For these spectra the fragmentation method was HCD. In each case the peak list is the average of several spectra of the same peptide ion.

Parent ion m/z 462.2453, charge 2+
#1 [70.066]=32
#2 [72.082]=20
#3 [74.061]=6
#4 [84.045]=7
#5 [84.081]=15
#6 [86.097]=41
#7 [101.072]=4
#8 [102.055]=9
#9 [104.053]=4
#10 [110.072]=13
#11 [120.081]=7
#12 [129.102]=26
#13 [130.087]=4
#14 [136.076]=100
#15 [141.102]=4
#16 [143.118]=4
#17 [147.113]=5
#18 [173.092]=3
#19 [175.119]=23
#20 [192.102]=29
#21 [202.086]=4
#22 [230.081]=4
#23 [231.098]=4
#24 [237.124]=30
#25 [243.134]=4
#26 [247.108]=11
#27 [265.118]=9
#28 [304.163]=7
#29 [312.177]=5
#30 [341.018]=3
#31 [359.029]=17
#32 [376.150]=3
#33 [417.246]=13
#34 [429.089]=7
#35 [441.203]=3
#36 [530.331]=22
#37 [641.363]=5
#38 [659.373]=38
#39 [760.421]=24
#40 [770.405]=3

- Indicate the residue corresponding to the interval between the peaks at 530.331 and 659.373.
  Gap 129.042: glutamate (E), residue mass 129.043.

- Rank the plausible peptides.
  YTELQAAK
Estimated probability: 0.99

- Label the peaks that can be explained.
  [(136.076, "Imm-Y"), (86.097, "Imm-L/I"), (659.373, "y6"), (237.124, "a2"), (129.102, "y1-H2O"), (760.421, "y7"), (530.331, "y5"), (84.081, "Imm-K-NH3"), (417.246, "y4"), (247.108, "b2-H2O"), (265.118, "b2"), (102.055, "Imm-E"), (84.045, "Imm-E-H2O"), (74.061, "Imm-T"), (147.113, "y1"), (641.363, "y6-H2O"), (231.098, "int TE"), (130.087, "y1-NH3"), (243.134, "int EL"), (101.072, "Imm-Q"), (376.150, "b3-H2O")]

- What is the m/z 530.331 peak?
  The ion observed at m/z 530.331 is y5. It represents the last 5 residues (LQAAK), charge 1+.

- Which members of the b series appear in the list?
  b2.

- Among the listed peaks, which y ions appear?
  y1, y4, y5, y6 and y7.

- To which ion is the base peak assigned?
  For m/z 136.076, the assignment is Imm-Y: the immonium ion of tyrosine.